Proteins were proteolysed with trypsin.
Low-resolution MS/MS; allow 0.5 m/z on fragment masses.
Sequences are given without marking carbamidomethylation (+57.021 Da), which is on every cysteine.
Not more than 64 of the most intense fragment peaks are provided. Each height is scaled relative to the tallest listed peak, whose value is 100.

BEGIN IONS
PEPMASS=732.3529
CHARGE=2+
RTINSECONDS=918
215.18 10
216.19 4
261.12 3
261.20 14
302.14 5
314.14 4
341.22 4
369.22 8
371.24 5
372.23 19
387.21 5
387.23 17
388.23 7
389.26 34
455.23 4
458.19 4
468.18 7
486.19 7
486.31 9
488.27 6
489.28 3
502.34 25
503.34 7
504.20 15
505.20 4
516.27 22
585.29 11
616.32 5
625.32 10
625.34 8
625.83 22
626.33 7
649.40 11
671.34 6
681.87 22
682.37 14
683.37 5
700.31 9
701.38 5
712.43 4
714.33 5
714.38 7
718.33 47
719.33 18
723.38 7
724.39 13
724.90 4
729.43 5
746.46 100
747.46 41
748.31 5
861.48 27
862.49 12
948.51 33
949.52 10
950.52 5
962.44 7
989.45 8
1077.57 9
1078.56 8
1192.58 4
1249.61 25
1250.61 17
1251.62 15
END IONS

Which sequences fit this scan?
TIGDESDPFLQNK (99%)

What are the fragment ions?
- b2, 215.18
- y2, 261.20
- b4-H2O, 369.22
- y3-H2O, 371.24
- y3-NH3, 372.23
- b4, 387.23
- y3, 389.26
- a5, 488.27
- y4, 502.34
- y4 iso1, 503.34
- b5, 516.27
- b6-H2O, 585.29
- y11-H2O²⁺, 616.32
- y11²⁺, 625.32
- y5, 649.40
- y12²⁺, 681.87
- b7-H2O, 700.31
- b7-H2O iso1, 701.38
- b7, 718.33
- b7 iso1, 719.33
- prec-H2O²⁺, 723.38
- y6-NH3, 729.43
- y6, 746.46
- y6 iso1, 747.46
- y7, 861.48
- y7 iso1, 862.49
- y8, 948.51
- y8 iso1, 949.52
- b9, 962.44
- y9, 1077.57
- y10, 1192.58
- y11, 1249.61
- y11 iso1, 1250.61

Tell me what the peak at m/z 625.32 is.
At m/z 625.32: y11²⁺, corresponding to the last 11 residues (GDESDPFLQNK), charge 2+.

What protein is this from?
Guanine nucleotide-binding protein alpha-1 subunit (GPA1, P08539), residues 9 to 21.

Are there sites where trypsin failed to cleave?
None present.